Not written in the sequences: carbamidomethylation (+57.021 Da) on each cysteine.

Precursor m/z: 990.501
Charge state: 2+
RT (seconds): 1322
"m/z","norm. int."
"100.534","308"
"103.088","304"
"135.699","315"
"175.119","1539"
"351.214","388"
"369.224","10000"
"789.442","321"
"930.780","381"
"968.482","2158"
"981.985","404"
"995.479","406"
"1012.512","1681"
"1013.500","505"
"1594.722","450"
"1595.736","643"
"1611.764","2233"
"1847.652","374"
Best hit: TRRPKEEDPATGTGDPPR (prob. 0.60)
Neutral mass: 1978.987 Da
Peaks accounted for: 175.119 [y1], 351.214 [y3-18], 369.224 [y3], 968.482 [y10], 981.985 [precursor-17^2], 995.479 [b8-17], 1012.512 [b8], 1594.722 [b15-17], 1595.736 [b15-17 iso1], 1611.764 [b15]

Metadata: Biological source: Homo sapiens. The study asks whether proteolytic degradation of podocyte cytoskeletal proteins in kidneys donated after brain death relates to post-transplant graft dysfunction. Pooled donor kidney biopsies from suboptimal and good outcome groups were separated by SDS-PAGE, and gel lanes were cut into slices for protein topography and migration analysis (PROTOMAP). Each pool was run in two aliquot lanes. The sample: run type: fraction series; material: kidney cortex biopsy, pooled; fraction: gel slice 08. Cleavage enzyme: trypsin. The mass spectrometer used for acquisition was Q Exactive HF.